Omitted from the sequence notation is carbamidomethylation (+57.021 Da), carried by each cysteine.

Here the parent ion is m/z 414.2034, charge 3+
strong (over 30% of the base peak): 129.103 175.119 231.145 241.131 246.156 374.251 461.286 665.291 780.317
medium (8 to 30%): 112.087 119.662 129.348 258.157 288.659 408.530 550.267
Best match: TRYEDDSKAR
Conf.: very strong, 99%
Molecular formula: C50H81N17O20; Monoisotopic mass: 1239.5844 Da; Share of listed intensity explained: 85%; Backbone bonds with an ion: 7 of 9; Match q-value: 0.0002; From protein: Mitochondrial inner membrane protease ATP23 (ATP23, P53722); Species: Saccharomyces cerevisiae; Observed mass: 1239.588 Da; Order taken from the database: T1-R2, Y3-E4
What each peak is: 246.156 y2, 231.145 y4²⁺, 780.317 b6, 665.291 b5, 461.286 y4, 374.251 y3, 175.119 y1, 241.131 b2-NH3, 288.659 y5²⁺, 408.530 p-NH3³⁺, 550.267 b4, 112.087 imm R-NH3, 258.157 b2

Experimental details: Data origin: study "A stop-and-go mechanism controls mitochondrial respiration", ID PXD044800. The origin of the sample is Saccharomyces cerevisiae. The proteins underwent trypsin digestion. MS/MS acquired on Orbitrap Exploris 480.